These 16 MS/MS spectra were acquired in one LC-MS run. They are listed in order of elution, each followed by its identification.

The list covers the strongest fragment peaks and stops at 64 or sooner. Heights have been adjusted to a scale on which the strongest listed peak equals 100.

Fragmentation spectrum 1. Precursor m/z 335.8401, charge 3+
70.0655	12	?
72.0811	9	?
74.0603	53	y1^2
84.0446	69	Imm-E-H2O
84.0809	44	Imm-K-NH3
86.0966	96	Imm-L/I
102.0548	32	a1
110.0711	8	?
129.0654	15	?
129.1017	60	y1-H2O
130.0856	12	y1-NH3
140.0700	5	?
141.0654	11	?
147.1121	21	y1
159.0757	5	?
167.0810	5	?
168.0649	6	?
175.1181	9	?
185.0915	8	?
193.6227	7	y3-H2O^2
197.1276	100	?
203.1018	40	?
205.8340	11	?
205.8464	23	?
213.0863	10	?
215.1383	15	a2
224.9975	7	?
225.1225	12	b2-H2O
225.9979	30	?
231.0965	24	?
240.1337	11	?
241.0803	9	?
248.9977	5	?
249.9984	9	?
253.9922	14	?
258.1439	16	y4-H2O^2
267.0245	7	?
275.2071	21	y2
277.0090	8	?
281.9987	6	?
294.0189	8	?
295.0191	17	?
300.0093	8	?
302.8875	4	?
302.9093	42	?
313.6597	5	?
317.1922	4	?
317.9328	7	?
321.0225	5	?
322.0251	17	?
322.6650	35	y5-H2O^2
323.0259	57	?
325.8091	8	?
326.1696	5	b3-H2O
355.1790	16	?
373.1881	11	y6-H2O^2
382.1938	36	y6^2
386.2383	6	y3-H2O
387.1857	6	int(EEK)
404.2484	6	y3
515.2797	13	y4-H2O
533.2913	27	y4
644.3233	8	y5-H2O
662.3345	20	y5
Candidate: ELTEEEKK (99%)
Calculated mass: 1004.5026 Da
Precursor mass error: -4.1 ppm
Intensity explained: 51%
Source protein: Titin (Ttn, A2ASS6)
Neutral mass: 1004.498 Da
Residues whose order the peaks leave open: E1-L2

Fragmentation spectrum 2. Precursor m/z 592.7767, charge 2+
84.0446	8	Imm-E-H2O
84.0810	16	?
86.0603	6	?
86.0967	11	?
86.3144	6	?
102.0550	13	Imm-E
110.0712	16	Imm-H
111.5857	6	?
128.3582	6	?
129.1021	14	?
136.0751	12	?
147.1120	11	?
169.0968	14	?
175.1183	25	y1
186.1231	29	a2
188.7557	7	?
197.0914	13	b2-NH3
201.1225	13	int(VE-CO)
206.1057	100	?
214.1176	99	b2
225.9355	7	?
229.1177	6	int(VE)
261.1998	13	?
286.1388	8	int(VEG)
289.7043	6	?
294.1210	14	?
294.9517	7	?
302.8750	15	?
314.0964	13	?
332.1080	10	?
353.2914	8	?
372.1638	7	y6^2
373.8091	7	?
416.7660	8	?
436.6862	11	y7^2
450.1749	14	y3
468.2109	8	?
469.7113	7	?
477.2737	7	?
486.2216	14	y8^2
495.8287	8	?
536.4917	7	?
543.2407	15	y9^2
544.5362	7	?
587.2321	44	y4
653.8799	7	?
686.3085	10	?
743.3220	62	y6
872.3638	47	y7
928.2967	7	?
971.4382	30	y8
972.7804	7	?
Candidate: VNVEGVHC[+57.0215]DR (99%)
Calculated mass: 1183.5404 Da
Precursor mass error: -1.3 ppm
Intensity explained: 55%
Source protein: Laminin subunit alpha-2 (Lama2, Q60675)
Neutral mass: 1183.539 Da
Residues whose order the peaks leave open: G5-V6, C8-D9

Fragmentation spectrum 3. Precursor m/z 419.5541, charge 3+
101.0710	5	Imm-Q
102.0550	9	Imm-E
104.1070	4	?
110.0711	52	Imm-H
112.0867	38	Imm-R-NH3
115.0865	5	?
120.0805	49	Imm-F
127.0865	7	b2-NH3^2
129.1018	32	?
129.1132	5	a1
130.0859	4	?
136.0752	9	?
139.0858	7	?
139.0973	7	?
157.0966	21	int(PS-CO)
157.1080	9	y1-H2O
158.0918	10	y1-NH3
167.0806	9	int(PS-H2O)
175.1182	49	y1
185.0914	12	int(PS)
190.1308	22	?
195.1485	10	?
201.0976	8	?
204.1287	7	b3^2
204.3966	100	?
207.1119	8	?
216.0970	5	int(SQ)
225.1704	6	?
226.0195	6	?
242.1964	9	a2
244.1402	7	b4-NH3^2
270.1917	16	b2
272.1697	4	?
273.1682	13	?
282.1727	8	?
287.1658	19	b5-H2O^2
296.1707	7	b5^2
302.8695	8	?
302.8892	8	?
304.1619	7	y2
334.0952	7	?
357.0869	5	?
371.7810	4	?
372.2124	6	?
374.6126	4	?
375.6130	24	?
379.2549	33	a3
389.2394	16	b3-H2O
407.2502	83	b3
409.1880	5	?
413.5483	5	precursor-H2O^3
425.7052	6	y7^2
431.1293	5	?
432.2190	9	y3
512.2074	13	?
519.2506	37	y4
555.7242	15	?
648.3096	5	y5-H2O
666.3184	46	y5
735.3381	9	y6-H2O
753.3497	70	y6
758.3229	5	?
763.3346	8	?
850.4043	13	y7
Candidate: RIHPSFSQER (99%)
Calculated mass: 1255.6422 Da
Precursor mass error: -1.3 ppm
Intensity explained: 65%
Source protein: Isoform 3 of Titin (Ttn, A2ASS6-3)
Neutral mass: 1255.640 Da
Residues whose order the peaks leave open: R1-I2

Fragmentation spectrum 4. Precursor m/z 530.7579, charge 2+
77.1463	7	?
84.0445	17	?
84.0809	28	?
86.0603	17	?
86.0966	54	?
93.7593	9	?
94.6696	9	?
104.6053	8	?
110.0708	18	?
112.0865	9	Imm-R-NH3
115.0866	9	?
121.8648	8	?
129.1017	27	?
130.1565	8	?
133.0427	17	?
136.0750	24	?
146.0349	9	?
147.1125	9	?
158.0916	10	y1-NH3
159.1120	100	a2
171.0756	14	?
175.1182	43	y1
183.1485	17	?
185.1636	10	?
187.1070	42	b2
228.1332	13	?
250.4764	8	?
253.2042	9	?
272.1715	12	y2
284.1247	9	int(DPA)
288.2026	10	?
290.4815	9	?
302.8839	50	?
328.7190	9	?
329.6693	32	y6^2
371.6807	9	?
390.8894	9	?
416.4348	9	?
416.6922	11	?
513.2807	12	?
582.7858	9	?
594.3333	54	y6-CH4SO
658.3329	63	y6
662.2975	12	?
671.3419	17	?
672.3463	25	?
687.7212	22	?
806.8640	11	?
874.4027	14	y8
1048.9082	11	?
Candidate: SVTDPAM[+15.9949]APR (90%)
Calculated mass: 1059.5019 Da
Precursor mass error: -0.6 ppm
Intensity explained: 40%
Source protein: Nascent polypeptide-associated complex subunit alpha, muscle-specific form (Naca, P70670)
Neutral mass: 1059.501 Da
Residues whose order the peaks leave open: S1-V2, T3-D4, P5-A8

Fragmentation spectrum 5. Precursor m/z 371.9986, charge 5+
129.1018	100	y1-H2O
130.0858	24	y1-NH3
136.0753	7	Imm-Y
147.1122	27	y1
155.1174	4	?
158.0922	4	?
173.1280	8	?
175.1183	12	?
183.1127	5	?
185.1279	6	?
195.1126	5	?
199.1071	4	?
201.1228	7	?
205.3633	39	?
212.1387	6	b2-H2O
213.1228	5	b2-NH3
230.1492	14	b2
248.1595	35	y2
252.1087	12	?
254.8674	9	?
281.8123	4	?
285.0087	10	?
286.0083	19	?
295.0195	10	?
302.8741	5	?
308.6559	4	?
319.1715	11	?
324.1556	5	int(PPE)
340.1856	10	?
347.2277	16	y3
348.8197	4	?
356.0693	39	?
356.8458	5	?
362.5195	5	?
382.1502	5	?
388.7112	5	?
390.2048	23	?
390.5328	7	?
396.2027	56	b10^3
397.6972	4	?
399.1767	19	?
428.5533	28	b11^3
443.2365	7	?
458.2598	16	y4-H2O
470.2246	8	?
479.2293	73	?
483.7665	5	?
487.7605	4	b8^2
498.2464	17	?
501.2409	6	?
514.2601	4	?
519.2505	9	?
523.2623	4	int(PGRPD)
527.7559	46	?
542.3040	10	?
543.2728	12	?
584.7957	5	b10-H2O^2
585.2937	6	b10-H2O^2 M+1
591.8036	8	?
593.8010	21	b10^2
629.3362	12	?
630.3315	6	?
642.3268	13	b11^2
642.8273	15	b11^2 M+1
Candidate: TKYDRPGRPDPPEVTK (90%)
Calculated mass: 1854.9588 Da
Precursor mass error: -1.2 ppm
Intensity explained: 43%
Source protein: Titin (Ttn, A2ASS6)
Neutral mass: 1854.957 Da
Residues whose order the peaks leave open: T1-K2, Y3-R8, P9-D10, P12-E13

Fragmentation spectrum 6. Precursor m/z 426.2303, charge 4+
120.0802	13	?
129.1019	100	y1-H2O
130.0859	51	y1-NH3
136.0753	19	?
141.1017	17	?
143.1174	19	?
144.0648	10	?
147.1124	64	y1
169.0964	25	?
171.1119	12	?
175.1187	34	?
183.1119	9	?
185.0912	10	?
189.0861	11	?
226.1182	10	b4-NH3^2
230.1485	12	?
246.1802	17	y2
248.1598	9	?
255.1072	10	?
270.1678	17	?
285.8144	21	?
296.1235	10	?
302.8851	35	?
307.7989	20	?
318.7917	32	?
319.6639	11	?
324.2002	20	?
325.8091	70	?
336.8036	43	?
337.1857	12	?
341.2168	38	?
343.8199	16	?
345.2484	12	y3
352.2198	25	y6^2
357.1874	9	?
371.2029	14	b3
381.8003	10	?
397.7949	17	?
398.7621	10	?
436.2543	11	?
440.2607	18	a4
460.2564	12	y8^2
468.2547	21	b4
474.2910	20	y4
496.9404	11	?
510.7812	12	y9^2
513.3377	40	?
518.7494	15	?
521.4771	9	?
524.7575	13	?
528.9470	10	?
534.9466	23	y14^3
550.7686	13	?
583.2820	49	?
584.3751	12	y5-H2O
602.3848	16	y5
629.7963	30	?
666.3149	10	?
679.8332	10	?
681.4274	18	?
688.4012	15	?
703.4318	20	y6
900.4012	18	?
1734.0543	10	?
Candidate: VDRPVDTSETKEVVK (99%)
Calculated mass: 1700.8945 Da
Precursor mass error: -1.4 ppm
Intensity explained: 34%
Source protein: Titin (Ttn, A2ASS6)
Neutral mass: 1700.892 Da
Residues whose order the peaks leave open: D2-R3, V5-D6, S8-E9

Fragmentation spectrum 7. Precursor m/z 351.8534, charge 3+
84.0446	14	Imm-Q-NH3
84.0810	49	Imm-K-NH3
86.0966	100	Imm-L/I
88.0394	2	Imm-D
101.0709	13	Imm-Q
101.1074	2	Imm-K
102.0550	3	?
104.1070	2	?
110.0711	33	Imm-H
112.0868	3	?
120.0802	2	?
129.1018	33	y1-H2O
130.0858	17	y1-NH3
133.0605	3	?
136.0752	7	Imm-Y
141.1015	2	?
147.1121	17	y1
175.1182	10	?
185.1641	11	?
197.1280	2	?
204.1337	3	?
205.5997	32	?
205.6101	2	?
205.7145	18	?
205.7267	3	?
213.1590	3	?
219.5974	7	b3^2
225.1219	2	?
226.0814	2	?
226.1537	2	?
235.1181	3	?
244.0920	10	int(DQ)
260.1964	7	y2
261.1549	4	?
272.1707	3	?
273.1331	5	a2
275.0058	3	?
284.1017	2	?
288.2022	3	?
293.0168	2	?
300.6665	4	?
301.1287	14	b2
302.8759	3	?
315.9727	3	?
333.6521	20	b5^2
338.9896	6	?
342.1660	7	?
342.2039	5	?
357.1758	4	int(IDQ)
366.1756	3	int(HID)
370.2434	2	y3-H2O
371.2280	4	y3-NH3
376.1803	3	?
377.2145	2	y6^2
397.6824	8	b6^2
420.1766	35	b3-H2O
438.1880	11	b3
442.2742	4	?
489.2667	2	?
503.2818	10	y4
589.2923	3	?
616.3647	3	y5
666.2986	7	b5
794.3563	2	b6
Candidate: HYHIDQLK (99%)
Calculated mass: 1052.5403 Da
Precursor mass error: -1.9 ppm
Intensity explained: 73%
Source protein: Obscurin (Obscn, A2AAJ9)
Neutral mass: 1052.538 Da
Residues whose order the peaks leave open: H1-Y2

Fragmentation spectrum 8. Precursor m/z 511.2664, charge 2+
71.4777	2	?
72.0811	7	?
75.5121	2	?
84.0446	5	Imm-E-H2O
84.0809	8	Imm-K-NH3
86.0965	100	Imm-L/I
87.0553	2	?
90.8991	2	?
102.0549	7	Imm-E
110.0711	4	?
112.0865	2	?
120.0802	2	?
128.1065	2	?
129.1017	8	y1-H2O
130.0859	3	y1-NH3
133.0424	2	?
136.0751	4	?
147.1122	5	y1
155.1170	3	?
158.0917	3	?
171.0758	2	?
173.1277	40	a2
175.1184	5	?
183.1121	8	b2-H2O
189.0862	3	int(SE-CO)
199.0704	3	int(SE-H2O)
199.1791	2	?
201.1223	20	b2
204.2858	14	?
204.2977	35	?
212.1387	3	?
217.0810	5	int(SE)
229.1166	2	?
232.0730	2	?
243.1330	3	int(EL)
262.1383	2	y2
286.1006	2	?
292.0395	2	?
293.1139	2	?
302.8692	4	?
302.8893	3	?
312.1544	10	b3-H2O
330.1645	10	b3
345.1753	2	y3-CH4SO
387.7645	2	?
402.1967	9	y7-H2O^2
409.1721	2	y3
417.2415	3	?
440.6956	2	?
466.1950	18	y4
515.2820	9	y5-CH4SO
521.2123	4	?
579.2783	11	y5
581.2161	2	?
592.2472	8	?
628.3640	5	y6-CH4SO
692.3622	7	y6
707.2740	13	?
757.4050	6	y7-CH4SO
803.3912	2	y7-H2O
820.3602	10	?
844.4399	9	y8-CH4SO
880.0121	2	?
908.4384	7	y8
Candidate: ISELLGM[+15.9949]DK (99%)
Calculated mass: 1020.5161 Da
Precursor mass error: +2.1 ppm
Intensity explained: 68%
Source protein: Ryanodine receptor 2 (Ryr2, E9Q401)
Neutral mass: 1020.518 Da
Residues whose order the peaks leave open: none

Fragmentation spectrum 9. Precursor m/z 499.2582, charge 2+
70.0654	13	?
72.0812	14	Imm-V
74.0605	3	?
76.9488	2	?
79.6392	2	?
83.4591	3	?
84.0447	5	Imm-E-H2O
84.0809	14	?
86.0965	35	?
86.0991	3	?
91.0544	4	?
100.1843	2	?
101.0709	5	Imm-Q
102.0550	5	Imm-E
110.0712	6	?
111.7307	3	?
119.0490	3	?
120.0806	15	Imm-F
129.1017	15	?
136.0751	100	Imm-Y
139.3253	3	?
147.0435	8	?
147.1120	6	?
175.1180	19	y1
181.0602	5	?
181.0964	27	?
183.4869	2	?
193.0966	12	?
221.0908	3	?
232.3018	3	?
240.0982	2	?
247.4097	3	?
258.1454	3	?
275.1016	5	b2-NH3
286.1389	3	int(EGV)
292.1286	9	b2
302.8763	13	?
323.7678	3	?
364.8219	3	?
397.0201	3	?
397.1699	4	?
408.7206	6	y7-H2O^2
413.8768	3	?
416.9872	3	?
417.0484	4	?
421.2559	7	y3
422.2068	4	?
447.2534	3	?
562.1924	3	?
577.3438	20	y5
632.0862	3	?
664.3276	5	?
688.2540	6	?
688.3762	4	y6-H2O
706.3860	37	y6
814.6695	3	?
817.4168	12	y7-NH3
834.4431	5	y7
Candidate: YQEGVFVR (99%)
Calculated mass: 996.5029 Da
Precursor mass error: -1.0 ppm
Intensity explained: 53%
Source protein: Titin (Ttn, A2ASS6)
Neutral mass: 996.502 Da
Residues whose order the peaks leave open: G4-V5, F6-V7

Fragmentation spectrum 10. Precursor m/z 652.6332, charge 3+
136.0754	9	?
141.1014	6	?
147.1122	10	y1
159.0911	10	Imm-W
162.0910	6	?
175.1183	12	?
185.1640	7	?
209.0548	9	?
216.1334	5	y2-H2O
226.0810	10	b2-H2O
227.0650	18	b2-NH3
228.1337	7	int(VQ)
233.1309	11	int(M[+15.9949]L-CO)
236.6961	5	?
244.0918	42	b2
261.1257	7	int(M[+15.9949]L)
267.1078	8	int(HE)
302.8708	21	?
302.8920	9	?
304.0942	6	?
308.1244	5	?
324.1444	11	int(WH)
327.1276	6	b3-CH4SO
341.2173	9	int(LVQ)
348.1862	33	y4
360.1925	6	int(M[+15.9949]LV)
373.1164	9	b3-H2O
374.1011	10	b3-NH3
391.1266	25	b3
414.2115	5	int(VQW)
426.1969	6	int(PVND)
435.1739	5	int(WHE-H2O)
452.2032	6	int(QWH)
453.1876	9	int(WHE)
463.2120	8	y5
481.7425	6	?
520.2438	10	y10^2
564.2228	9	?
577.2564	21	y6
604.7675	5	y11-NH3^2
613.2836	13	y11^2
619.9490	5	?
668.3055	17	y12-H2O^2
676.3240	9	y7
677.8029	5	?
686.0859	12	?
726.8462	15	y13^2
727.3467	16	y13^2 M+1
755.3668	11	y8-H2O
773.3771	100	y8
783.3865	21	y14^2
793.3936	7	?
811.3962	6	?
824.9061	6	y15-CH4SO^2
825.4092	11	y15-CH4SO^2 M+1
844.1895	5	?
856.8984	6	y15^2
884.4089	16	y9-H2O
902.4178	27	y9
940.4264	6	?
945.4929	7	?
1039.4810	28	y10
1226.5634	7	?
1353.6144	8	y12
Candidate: DQM[+15.9949]LVQWHEPVNDGGSK (99%)
Calculated mass: 1954.8843 Da
Precursor mass error: -3.3 ppm
Intensity explained: 78%
Source protein: Titin (Ttn, A2ASS6)
Neutral mass: 1954.878 Da
Residues whose order the peaks leave open: D1-Q2, G14-S16

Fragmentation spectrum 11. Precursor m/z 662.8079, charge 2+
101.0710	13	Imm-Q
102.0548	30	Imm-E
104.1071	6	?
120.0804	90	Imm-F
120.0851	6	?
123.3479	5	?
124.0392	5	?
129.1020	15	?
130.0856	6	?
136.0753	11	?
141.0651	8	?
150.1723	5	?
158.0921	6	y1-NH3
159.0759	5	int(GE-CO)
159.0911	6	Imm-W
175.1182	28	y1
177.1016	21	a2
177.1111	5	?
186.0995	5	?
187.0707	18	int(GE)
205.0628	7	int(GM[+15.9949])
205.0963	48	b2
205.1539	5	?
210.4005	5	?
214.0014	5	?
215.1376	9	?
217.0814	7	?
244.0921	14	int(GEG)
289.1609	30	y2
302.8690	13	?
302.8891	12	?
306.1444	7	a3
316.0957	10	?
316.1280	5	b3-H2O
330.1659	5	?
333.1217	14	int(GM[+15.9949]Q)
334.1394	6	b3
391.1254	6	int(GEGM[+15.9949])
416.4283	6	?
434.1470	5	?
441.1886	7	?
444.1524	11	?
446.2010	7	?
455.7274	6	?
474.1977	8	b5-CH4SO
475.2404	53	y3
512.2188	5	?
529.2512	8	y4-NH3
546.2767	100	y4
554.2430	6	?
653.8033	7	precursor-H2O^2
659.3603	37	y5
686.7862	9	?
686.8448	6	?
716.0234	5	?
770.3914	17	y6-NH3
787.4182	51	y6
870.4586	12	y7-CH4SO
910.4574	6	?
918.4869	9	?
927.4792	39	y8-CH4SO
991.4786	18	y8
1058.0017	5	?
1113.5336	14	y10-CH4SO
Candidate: FGEGM[+15.9949]QLAWNR (99%)
Calculated mass: 1323.6030 Da
Precursor mass error: -1.3 ppm
Intensity explained: 75%
Source protein: Desmoplakin (Dsp, E9Q557)
Neutral mass: 1323.601 Da
Residues whose order the peaks leave open: F1-G2, G4-M5

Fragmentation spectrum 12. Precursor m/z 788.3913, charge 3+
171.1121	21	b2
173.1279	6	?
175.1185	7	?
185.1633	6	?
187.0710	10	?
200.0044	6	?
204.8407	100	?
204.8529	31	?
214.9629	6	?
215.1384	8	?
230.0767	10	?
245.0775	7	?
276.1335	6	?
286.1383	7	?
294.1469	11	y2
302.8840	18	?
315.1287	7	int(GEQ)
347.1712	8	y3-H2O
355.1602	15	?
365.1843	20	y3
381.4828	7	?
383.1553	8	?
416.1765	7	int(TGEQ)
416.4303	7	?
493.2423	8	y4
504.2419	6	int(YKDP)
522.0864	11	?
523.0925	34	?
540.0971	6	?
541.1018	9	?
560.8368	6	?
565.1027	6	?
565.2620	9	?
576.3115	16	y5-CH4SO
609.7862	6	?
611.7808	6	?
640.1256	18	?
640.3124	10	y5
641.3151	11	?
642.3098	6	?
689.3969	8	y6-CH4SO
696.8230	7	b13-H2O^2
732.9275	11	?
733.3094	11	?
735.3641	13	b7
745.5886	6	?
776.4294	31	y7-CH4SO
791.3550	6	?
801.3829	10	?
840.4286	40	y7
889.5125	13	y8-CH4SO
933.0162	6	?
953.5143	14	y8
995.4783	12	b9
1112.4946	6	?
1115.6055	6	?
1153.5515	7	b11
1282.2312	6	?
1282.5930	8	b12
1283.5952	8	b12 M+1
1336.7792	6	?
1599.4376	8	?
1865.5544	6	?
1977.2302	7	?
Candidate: AVTGYKDPYTGEQISLFQAM[+15.9949]K (99%)
Calculated mass: 2362.1515 Da
Precursor mass error: +0.2 ppm
Intensity explained: 36%
Source protein: Plectin (Plec, Q9QXS1)
Neutral mass: 2362.152 Da
Residues whose order the peaks leave open: A1-V2, T3-D7, P8-Y9, T10-G11, S15-L16, M20-K21

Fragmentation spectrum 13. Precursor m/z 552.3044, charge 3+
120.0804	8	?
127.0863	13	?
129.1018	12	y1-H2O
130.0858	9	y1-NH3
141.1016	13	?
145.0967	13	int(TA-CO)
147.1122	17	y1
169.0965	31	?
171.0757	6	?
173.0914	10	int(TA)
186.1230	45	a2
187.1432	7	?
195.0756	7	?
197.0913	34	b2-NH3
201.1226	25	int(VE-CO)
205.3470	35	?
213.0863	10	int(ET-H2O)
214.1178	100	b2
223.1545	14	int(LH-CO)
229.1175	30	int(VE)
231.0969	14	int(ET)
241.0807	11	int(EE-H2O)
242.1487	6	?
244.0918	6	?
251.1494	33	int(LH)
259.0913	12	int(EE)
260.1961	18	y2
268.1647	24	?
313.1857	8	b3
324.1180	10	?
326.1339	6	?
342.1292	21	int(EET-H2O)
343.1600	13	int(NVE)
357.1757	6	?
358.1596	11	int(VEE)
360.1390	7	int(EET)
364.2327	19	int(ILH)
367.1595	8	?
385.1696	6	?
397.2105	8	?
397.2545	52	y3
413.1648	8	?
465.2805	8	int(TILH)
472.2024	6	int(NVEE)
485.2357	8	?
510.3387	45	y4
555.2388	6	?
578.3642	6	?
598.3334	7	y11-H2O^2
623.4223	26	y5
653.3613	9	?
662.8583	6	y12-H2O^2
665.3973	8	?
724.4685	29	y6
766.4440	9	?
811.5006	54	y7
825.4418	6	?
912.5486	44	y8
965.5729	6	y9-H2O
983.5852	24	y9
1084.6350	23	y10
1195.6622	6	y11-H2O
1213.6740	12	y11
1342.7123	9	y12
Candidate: VNVEETATSTILHIK (99%)
Calculated mass: 1653.8938 Da
Precursor mass error: -1.4 ppm
Intensity explained: 77%
Source protein: Titin (Ttn, A2ASS6)
Neutral mass: 1653.891 Da
Residues whose order the peaks leave open: V1-N2

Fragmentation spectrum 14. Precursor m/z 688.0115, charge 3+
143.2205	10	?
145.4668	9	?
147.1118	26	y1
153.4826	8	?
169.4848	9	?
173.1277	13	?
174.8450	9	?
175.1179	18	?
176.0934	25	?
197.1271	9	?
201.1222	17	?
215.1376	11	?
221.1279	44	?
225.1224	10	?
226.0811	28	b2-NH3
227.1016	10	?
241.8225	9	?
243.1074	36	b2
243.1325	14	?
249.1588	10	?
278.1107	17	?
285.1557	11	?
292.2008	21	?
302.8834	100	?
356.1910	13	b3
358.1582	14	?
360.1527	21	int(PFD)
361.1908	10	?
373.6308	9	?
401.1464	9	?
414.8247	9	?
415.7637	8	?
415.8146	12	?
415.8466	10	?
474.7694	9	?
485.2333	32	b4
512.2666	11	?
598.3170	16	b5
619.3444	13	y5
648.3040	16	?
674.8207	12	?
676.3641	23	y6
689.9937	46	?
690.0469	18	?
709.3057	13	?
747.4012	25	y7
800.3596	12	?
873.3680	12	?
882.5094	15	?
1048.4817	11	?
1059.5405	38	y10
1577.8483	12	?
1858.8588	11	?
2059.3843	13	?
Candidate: NQLEIYNQPSQAGPFDIK (99%)
Calculated mass: 2061.0167 Da
Precursor mass error: -2.0 ppm
Intensity explained: 29%
Source protein: Dystrophin (Dmd, P11531)
Neutral mass: 2061.013 Da
Residues whose order the peaks leave open: N1-Q2, Y6-Q8, P9-Q11, P14-I17

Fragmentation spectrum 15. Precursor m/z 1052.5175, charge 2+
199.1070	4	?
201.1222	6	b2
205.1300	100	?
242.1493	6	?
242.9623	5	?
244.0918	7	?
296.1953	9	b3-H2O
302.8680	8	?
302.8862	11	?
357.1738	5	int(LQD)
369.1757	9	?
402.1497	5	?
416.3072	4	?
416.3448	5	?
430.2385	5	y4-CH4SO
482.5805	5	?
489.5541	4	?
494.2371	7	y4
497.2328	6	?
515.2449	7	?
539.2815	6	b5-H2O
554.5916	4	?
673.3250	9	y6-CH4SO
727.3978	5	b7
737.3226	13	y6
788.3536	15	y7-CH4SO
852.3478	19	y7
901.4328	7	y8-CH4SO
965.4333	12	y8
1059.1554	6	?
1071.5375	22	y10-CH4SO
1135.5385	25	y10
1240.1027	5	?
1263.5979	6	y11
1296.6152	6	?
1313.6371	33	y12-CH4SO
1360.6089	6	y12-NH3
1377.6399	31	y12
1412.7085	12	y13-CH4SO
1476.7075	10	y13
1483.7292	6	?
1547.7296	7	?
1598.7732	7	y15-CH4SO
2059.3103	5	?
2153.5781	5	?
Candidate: LSLQDAVNQGLIDQDM[+15.9949]ATR (99%)
Calculated mass: 2103.0266 Da
Precursor mass error: -2.9 ppm
Intensity explained: 54%
Source protein: Desmoplakin (Dsp, E9Q557)
Neutral mass: 2103.020 Da
Residues whose order the peaks leave open: L1-S2, L3-A6, G10-L11, Q14-D15, M16-R19

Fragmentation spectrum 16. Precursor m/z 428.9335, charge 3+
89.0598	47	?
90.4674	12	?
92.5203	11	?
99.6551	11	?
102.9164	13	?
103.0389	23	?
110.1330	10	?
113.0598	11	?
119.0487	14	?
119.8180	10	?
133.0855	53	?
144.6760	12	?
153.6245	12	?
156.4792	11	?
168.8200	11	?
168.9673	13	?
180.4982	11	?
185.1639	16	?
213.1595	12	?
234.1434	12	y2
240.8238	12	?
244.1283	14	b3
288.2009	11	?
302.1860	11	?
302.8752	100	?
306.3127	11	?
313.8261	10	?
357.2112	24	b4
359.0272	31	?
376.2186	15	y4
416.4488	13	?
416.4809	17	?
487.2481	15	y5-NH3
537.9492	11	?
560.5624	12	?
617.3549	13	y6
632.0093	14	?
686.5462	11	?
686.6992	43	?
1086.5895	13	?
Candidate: SGVLVLVIQAASK (90%)
Calculated mass: 1283.7813 Da
Precursor mass error: -2.0 ppm
Intensity explained: 13%
Source protein: Obscurin (Obscn, A2AAJ9)
Neutral mass: 1283.779 Da
Residues whose order the peaks leave open: S1-V3, V5-V7, I8-Q9, S12-K13

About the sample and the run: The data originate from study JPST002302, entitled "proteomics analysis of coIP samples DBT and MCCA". Sample species: Mus musculus. Heart lysates in RIPA buffer immunoprecipitated with anti-DBT, anti-MCCA or IgG on protein G beads; tryptic peptides analysed label-free by nanoLC C18 on Q Exactive HF, positive ESI, data-dependent acquisition. Sample details: genotype: wild type; treatment: anti-MCCA antibody pull-down. Digest: trypsin. Precursors were fragmented using HCD.